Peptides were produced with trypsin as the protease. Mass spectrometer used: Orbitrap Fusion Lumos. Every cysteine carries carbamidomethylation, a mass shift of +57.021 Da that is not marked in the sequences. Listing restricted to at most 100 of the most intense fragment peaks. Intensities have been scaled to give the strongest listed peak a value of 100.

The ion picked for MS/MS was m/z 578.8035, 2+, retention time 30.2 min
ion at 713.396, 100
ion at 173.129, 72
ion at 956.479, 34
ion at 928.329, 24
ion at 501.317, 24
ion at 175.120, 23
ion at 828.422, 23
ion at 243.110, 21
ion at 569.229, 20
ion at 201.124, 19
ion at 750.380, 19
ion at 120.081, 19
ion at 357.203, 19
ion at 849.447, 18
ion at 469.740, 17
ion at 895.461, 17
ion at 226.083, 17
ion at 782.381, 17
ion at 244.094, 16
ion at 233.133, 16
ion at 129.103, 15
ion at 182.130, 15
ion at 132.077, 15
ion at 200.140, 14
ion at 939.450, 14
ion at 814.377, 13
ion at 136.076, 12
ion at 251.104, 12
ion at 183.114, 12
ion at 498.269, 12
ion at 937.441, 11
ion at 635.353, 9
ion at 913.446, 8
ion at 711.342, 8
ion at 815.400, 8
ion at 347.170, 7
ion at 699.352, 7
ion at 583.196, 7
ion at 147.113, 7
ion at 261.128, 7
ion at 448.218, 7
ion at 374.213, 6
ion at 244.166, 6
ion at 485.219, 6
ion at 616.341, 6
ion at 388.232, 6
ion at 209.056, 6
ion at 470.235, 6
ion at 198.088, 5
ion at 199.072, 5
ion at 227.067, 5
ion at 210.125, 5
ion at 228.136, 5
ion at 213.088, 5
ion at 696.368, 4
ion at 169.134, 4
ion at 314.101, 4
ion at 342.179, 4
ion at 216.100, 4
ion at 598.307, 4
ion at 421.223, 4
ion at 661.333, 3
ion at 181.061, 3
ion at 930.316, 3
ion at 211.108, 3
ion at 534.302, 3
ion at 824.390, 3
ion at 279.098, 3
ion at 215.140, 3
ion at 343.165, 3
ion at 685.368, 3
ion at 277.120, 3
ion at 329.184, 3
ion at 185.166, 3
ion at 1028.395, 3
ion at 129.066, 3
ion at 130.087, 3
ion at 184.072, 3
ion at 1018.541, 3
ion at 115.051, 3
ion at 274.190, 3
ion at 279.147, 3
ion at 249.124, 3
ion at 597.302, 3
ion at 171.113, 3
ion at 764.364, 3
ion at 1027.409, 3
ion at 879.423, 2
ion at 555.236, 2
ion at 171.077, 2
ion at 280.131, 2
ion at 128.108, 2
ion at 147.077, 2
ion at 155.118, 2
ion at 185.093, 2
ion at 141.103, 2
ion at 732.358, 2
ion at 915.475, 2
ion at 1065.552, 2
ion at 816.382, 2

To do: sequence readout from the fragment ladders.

Neutral precursor mass: 1155.592 Da, from m/z 578.8035 at charge 2+.

y-ion ladder, read starting at the C-terminus, from H2O plus a proton (19.018):
y1 175.120: +156.102 = R
y2 274.190: +99.070 = V
y3 388.232: +114.042 = N
y4 501.317: +113.085 = L/I
y5 616.341: +115.024 = D
y6 713.396: +97.055 = P
y7 828.422: +115.026 = D
y8 956.479: +128.057 = Q
Mass difference, last y ion to MH+: 200.12 = tentatively L/I + S, or T + V, order unknown

b ions: N-terminus first, starting mass one proton (1.007):
b2 201.124: +200.117 = tentatively L/I + S, or T + V, order unknown
b3 329.184: +128.060 = Q

These singly charged ions give only part of the sequence: [200.117 Da]QDPDLNVR. I and L are not distinguished.

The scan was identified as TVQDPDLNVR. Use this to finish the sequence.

200.117: TV, 200.116 by calculation
The whole peptide comes to 1155.588 Da, against 1155.592 measured.

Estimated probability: 0.99
Fragment ions: a(2) (173.129); y(1) (175.120); b(2)-18 (183.114); int(DP-28) (185.093); int(VQ-28) (200.140); b(2) (201.124); int(DP) (213.088); int(QD-28) (216.100); int(VQ) (228.136); int(QD) (244.094); y(2) (274.190); b(3) (329.184); int(VQD) (343.165); y(6)(2+) (357.203); y(3) (388.232); y(8)-18(2+) (469.740); y(8)-17(2+) (470.235); y(4) (501.317); y(5) (616.341); y(6)-17 (696.368); y(6) (713.396); y(7) (828.422); y(8)-17 (939.450); y(8) (956.479)